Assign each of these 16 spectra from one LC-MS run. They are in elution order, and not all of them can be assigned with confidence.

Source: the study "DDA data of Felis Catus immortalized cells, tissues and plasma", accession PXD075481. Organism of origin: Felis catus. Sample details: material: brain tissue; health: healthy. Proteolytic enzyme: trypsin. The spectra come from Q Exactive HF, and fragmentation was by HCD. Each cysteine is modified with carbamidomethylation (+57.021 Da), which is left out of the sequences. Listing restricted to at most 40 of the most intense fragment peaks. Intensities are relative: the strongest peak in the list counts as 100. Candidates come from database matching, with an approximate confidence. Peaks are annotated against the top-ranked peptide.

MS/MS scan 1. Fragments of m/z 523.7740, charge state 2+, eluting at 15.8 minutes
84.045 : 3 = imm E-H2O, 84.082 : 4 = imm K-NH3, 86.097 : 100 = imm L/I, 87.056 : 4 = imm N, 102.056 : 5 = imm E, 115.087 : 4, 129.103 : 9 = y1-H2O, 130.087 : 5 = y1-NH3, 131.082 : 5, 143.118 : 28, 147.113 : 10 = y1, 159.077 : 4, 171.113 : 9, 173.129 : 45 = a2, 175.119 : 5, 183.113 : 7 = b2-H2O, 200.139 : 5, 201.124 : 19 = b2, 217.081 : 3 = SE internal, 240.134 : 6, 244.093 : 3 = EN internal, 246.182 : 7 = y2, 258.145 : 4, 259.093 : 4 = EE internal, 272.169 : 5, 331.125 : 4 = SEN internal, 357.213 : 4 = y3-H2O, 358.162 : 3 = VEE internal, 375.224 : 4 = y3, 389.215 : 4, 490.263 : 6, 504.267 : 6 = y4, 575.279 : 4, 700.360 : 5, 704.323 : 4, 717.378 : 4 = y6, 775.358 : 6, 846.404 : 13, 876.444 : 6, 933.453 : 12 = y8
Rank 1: ISENVEEVK
Match probability: 0.99
Calculated mass: 1045.5292 Da; Explained intensity: 68%; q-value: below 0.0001; Precursor neutral mass: 1045.533 Da; Stretches of unproven order: N4-V5

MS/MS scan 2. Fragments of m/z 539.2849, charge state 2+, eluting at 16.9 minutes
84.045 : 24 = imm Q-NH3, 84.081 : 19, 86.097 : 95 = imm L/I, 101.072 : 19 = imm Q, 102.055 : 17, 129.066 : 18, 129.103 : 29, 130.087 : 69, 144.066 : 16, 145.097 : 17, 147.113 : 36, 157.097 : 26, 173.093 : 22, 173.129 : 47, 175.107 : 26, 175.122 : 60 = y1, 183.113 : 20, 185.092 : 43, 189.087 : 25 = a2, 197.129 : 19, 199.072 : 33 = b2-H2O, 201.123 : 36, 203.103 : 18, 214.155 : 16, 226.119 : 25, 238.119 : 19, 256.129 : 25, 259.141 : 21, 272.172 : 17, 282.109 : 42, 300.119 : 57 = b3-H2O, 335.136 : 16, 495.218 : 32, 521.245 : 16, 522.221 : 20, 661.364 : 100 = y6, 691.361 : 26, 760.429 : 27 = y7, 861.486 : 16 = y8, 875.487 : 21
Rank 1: DTTVGTLSQR
Match probability: 0.85
Calculated mass: 1076.5462 Da; Explained intensity: 37%; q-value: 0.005; Precursor neutral mass: 1076.555 Da; Stretches of unproven order: D1-T2, G5-Q9

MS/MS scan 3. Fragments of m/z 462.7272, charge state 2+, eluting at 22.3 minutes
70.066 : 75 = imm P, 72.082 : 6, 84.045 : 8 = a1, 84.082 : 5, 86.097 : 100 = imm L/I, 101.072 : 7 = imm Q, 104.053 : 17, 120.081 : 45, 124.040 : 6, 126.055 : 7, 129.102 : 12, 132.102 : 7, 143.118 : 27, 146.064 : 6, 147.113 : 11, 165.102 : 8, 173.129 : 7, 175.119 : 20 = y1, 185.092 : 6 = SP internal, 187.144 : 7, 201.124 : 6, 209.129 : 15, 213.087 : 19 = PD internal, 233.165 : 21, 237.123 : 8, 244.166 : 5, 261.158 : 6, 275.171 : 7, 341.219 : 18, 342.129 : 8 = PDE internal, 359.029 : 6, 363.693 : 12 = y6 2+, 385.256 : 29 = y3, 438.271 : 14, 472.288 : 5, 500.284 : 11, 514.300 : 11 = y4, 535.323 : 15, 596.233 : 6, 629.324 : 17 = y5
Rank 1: (-17.03)-QSPDEPLR
Match probability: 0.99
Calculated mass: 923.4349 Da; Explained intensity: 50%; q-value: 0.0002; Precursor neutral mass: 923.440 Da; Stretches of unproven order: Q1-S2, P6-L7

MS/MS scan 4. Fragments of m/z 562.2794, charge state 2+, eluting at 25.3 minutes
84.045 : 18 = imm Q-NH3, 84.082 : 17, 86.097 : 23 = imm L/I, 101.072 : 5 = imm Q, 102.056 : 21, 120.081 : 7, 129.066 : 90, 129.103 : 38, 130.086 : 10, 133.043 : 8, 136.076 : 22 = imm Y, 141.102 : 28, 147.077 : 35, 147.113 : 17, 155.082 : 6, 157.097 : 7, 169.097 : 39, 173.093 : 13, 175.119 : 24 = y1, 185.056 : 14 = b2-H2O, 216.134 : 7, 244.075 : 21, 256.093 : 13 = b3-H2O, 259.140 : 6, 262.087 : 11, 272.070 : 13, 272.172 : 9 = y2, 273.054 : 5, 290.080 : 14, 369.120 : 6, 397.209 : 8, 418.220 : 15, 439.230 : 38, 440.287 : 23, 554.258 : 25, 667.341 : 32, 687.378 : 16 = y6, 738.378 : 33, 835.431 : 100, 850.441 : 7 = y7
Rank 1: DSAYSQLSPR
Match probability: 0.90
Calculated mass: 1122.5306 Da; Explained intensity: 18%; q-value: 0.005; Precursor neutral mass: 1122.544 Da; Stretches of unproven order: D1-A3, S5-S8

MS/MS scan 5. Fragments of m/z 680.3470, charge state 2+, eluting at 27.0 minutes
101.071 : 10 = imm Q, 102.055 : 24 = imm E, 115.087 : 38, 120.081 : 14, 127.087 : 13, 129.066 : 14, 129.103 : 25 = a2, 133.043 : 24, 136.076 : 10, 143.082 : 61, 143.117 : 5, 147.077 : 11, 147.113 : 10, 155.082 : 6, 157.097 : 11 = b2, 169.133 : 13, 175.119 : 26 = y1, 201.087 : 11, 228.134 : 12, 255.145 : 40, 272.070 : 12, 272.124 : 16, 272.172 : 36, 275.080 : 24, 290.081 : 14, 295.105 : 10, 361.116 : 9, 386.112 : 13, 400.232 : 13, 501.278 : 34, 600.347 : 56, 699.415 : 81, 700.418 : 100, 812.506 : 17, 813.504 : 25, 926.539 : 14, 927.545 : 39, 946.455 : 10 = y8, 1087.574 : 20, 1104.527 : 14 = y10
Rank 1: GVVSAQDASLQER
Match probability: 0.75
Precursor neutral mass: 1358.679 Da
Looks chimeric with: AAECNIVVTQPR, 2+, precursor 679.35. Ions: b2 143.082, b3 272.124, y2 272.172, y3 400.232, y4 501.278, y5 600.347, y6 699.415, y8 926.539

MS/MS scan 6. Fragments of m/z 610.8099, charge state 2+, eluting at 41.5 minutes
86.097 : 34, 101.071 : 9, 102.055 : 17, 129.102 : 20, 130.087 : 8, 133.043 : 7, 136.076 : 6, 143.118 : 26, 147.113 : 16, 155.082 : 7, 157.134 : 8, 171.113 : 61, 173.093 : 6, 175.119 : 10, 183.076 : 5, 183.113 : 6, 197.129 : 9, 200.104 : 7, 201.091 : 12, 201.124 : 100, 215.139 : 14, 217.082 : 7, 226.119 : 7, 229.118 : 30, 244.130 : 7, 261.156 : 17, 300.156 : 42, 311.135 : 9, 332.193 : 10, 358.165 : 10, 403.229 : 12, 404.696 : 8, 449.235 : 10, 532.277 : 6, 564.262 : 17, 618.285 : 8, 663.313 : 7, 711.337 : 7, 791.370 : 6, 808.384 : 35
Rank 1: not identified
Precursor neutral mass: 1219.605 Da

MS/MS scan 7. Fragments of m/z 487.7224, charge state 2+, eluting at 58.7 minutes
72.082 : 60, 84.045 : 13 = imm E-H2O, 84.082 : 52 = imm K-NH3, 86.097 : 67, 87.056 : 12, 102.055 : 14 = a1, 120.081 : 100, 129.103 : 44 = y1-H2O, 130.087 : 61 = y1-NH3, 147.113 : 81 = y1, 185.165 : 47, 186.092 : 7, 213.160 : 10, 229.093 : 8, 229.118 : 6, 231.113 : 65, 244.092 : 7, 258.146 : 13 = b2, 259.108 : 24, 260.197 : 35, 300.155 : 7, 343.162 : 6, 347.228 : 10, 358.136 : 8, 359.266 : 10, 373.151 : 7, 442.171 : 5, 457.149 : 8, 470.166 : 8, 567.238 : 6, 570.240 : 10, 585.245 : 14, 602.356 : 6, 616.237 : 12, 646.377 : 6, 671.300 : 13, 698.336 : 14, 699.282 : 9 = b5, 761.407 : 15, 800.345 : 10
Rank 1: EKMM(+15.99)YEK
Match probability: 0.30
Not ruled out: EKM(+15.99)MYEK (0.15)
The peaks do not settle the modification site.
Precursor neutral mass: 973.430 Da

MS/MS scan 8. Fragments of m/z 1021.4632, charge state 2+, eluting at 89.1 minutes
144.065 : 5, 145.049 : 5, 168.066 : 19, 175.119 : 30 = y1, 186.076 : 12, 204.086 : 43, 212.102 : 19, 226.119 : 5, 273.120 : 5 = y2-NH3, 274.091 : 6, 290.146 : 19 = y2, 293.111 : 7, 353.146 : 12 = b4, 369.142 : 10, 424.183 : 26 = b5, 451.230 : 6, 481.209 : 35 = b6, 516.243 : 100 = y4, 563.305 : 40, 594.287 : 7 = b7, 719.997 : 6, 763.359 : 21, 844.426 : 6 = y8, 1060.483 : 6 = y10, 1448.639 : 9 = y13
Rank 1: (-17.03)-QPSGAGLCDISEGTAVPEDR
Match probability: 0.90
Calculated mass: 2040.9058 Da; Explained intensity: 56%; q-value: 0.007; Precursor neutral mass: 2040.912 Da; Stretches of unproven order: Q1-G4, C8-I10, S11-E12, G13-V16, P17-E18

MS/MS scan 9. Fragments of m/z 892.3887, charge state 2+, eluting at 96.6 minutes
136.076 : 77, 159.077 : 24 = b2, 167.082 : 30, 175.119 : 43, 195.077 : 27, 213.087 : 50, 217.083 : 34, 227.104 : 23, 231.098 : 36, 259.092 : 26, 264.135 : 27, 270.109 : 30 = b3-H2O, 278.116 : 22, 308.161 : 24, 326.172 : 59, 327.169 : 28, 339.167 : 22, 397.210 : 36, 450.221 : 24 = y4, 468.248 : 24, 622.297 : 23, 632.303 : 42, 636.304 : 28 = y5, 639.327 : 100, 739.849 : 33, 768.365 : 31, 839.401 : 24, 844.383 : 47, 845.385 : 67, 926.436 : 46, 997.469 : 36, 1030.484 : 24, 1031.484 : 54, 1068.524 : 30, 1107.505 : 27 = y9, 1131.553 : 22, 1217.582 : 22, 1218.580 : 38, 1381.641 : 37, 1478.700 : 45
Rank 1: ASEEMESQQQWDTSK
Match probability: 0.90
Calculated mass: 1782.7367 Da; Explained intensity: 9%; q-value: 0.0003; Precursor neutral mass: 1782.763 Da; Stretches of unproven order: A1-S2, E3-E6, S7-Q10, D12-K15

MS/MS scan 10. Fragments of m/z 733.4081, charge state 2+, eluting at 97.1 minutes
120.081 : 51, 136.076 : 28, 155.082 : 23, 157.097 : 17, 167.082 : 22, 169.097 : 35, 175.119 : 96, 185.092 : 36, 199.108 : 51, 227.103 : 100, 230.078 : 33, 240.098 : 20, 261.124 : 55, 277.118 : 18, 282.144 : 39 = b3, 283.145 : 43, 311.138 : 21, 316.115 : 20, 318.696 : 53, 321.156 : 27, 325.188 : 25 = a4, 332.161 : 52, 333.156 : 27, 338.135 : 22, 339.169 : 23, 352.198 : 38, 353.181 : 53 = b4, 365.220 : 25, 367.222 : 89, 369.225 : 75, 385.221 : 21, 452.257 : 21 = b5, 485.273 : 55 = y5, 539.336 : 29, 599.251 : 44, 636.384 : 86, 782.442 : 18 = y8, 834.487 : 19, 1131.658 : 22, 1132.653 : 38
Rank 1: (-17.03)-QGIAVMTPTVPGSPK
Match probability: 0.50
Not ruled out: TPTTPLPQTPTRR (0.05)
Different peptides fit this precursor.
Precursor neutral mass: 1464.802 Da

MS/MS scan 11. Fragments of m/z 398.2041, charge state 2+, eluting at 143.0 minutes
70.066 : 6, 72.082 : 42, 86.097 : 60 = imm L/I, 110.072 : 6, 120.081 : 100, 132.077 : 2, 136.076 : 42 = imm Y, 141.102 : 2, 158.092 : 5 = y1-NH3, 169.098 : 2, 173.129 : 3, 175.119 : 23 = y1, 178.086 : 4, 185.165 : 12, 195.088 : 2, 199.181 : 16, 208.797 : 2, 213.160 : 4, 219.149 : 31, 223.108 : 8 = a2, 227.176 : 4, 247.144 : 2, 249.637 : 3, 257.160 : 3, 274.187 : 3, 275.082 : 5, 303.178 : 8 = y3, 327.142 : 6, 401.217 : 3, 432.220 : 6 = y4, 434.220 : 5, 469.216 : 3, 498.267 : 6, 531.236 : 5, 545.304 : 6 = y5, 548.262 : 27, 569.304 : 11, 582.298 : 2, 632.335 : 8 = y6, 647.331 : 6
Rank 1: YSLEGAR
Match probability: 0.99
Calculated mass: 794.3923 Da; Explained intensity: 34%; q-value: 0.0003; Precursor neutral mass: 794.394 Da; Stretches of unproven order: G5-A6

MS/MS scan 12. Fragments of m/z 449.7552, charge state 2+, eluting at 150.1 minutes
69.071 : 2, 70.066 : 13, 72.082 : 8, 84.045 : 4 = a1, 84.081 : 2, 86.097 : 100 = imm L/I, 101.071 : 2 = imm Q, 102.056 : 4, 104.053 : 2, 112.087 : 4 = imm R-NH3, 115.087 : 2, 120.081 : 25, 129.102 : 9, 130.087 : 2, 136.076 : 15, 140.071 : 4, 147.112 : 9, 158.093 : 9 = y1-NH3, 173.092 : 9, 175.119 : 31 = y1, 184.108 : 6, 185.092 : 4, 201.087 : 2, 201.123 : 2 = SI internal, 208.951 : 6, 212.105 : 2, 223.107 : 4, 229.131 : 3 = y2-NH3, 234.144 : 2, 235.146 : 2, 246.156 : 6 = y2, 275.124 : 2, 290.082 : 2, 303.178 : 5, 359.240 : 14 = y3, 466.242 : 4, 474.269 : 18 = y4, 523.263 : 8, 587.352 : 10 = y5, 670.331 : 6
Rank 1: (-17.03)-QSILDLAR
Match probability: 0.95
Not ruled out: (-17.03)-QSLLDLAR (0.05)
The I/L forms fit the peaks equally well.
Calculated mass: 897.4920 Da; Explained intensity: 56%; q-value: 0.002; Precursor neutral mass: 897.496 Da; Stretches of unproven order: Q1-I3
Looks chimeric with: QTFGYGAR, 2+, precursor 450.22. Ions: y3 303.178, y4 466.242, y5 523.263, y6 670.331

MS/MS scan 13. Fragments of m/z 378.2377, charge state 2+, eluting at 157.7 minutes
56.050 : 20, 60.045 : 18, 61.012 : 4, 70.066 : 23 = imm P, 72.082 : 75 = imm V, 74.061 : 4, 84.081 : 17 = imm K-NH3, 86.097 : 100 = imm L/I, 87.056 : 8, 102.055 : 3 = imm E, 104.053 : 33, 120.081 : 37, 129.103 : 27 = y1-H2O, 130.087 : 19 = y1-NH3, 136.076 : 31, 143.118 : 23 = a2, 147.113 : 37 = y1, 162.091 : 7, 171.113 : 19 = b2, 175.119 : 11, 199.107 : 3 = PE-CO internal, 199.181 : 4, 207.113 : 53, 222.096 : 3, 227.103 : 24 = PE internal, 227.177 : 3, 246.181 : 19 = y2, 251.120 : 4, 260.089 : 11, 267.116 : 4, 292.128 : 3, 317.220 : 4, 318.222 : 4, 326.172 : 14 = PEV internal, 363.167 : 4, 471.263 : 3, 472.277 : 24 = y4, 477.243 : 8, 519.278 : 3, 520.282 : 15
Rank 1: VAIPEVK
Match probability: 0.35
Precursor neutral mass: 754.461 Da

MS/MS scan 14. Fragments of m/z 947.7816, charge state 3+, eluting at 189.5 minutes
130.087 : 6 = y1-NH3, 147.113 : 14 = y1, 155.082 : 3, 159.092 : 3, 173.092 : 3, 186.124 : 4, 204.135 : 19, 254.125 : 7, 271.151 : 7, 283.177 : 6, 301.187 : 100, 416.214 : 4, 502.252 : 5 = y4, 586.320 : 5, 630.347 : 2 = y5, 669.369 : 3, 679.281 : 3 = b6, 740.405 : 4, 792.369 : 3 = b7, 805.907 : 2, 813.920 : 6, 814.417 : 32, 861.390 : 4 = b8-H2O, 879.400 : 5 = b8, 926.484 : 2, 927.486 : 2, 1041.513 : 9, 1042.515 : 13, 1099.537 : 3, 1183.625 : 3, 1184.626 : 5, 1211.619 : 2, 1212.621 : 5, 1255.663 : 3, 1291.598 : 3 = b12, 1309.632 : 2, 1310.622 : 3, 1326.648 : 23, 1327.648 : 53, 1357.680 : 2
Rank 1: (-17.03)-QGFPHEISPISDMTSTGLSQDKPEEK
Match probability: 0.90
Calculated mass: 2840.3175 Da; Explained intensity: 12%; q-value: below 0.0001; Precursor neutral mass: 2840.323 Da; Stretches of unproven order: Q1-E6, P9-D12, M13-D21, P23-E25

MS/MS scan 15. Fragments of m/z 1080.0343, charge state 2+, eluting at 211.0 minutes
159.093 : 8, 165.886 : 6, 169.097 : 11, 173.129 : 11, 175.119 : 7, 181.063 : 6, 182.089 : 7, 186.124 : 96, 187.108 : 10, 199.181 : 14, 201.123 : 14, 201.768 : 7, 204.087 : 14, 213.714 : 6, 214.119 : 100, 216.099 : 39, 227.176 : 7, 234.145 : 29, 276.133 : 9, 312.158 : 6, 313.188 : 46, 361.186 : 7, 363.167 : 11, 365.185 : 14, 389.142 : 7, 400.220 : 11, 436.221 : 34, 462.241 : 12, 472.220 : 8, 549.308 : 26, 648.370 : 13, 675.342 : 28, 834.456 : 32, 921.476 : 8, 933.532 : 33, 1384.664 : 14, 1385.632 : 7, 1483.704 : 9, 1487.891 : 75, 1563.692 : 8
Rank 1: unidentified
Precursor neutral mass: 2158.054 Da
Some peaks fit a peptide that may have been co-isolated: NVVSQFVSSMSASADVLAMSK, 2+, precursor 1079.54. Ions: b2 214.119, y2 234.145, b3 313.188, y3 365.185, b4 400.220, y4 436.221, y5 549.308, y6 648.370, b6 675.342, y9 921.476, y15 1483.704

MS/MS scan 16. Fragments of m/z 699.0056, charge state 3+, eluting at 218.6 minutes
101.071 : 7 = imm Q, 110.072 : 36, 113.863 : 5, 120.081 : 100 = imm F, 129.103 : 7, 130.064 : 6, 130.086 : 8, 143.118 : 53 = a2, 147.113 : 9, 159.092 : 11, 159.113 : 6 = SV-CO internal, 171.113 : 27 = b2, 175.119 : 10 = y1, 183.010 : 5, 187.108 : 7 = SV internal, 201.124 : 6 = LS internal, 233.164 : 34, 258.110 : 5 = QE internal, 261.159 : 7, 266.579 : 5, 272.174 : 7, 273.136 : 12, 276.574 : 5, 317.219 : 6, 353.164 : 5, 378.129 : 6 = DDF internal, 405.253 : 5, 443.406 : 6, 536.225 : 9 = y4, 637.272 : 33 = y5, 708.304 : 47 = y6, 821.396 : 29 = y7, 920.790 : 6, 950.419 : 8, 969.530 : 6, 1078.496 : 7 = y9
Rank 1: GILSVVDDFAQEIATCNSR
Match probability: 0.90
Calculated mass: 2094.0052 Da; Explained intensity: 64%; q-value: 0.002; Precursor neutral mass: 2093.995 Da; Stretches of unproven order: G1-I2, L3-A10, Q11-E12, C16-S18